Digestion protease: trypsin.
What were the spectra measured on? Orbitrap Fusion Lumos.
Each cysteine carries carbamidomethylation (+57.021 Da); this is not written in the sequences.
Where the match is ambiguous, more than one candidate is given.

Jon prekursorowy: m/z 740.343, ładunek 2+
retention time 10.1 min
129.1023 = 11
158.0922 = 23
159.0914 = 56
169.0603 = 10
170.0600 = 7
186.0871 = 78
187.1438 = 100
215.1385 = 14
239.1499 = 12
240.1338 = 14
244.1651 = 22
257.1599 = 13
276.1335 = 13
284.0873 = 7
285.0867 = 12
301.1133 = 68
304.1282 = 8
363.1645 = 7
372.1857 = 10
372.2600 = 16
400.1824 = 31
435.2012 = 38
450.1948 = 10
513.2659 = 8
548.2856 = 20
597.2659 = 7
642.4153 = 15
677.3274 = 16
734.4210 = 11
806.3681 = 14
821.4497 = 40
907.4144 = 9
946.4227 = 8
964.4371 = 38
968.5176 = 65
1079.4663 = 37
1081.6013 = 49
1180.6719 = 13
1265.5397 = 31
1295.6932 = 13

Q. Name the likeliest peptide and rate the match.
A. TIWDGTEEICQK, probability 0.99

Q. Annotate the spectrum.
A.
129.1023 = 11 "y1-H2O+"
158.0922 = 23 "unassigned"
159.0914 = 56 "imm W"
169.0603 = 10 "unassigned"
170.0600 = 7 "unassigned"
186.0871 = 78 "unassigned"
187.1438 = 100 "a2+"
215.1385 = 14 "b2+"
239.1499 = 12 "unassigned"
240.1338 = 14 "unassigned"
244.1651 = 22 "unassigned"
257.1599 = 13 "y2-H2O+"
276.1335 = 13 "unassigned"
284.0873 = 7 "unassigned"
285.0867 = 12 "unassigned"
301.1133 = 68 "unassigned"
304.1282 = 8 "unassigned"
363.1645 = 7 "unassigned"
372.1857 = 10 "unassigned"
372.2600 = 16 "unassigned"
400.1824 = 31 "unassigned"
435.2012 = 38 "y3+"
450.1948 = 10 "unassigned"
513.2659 = 8 "unassigned"
548.2856 = 20 "y4+"
597.2659 = 7 "unassigned"
642.4153 = 15 "unassigned"
677.3274 = 16 "y5+"
734.4210 = 11 "unassigned"
806.3681 = 14 "y6+"
821.4497 = 40 "unassigned"
907.4144 = 9 "y7+"
946.4227 = 8 "y8-H2O+"
964.4371 = 38 "y8+"
968.5176 = 65 "unassigned"
1079.4663 = 37 "y9+"
1081.6013 = 49 "unassigned"
1180.6719 = 13 "unassigned"
1265.5397 = 31 "y10+"
1295.6932 = 13 "unassigned"

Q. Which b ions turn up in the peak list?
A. b2.

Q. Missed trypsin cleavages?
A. No site was missed.

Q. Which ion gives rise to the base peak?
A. That peak, m/z 187.1438, is a2+: the first 2 residues (TI), charge 1+, minus CO.

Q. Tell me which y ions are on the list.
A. y3, y4, y5, y6, y7, y8, y9 and y10.